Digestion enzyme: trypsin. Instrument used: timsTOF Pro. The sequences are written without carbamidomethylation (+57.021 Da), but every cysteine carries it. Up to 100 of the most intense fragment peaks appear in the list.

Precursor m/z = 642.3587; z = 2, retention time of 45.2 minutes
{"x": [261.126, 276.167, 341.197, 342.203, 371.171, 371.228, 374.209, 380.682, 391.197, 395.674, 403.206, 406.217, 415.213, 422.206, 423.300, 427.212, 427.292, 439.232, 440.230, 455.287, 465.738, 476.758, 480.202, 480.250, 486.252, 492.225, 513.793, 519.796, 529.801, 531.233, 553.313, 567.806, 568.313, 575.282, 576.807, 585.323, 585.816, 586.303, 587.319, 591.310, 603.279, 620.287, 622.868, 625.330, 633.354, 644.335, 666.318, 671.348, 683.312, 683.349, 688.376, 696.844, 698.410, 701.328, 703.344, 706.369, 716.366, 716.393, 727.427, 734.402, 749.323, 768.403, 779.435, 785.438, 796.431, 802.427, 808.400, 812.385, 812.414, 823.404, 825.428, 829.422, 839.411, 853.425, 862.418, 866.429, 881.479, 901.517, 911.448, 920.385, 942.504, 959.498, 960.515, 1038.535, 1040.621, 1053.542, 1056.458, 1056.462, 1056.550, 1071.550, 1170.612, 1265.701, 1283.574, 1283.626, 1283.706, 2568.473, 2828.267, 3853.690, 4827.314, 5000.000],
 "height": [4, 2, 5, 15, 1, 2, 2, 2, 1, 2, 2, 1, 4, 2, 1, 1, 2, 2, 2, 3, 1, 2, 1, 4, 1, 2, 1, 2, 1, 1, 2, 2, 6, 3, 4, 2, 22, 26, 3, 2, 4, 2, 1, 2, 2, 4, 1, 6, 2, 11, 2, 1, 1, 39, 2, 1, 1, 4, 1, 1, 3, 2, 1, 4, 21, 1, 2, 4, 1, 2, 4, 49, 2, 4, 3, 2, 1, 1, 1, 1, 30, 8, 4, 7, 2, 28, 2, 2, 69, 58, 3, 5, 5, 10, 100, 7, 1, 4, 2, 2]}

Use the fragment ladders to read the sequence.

Precursor m/z = 642.3587, charge = 2+, neutral mass = 1282.703 Da.

The y series is read from the C-terminus and starts from water plus a proton (19.018):
y2 276.167: +257.149 = a mass that would fit E + K, or R + T
y3 439.232: +163.065 = Y
y4 586.303: +147.071 = F
y5 701.328: +115.025 = D
y6 829.422: +128.094 = K
y7 942.504: +113.082 = L/I
y8 1071.550: +129.046 = E
y9 1170.612: +99.062 = V
Going from the last y ion to the whole peptide (MH+): 113.10 = L/I

The b series is read from the N-terminus and starts from a proton (1.007):
b? 342.203: +341.196 = an unresolved gap
b? 455.287: +113.084 = L/I
b? 698.410: +243.123 = a mass that would fit D + K, or R + S

That gives LVELKDFY(257.149 Da); these steps do not settle the rest. Any L could be I.

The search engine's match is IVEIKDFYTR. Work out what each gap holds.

257.149: TR, 257.149 by calculation
The peptide's calculated mass is 1282.692 Da.

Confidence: 0.99
Interpreted peaks: [(276.167, "y_2"), (341.197, "b_6-NH3^2"), (342.203, "b_3"), (371.228, "EIK internal"), (391.197, "KDF internal"), (415.213, "y_6^2"), (422.206, "y_3-NH3"), (427.292, "a_4"), (439.232, "y_3"), (455.287, "b_4"), (576.807, "y_9-H2O^2"), (585.816, "y_9^2"), (586.303, "y_4"), (633.354, "precursor-H2O^2"), (683.312, "y_5-H2O"), (698.410, "b_6"), (701.328, "y_5"), (829.422, "y_6"), (942.504, "y_7"), (1053.542, "y_8-H2O"), (1071.550, "y_8"), (1170.612, "y_9"), (1283.706, "precursor")]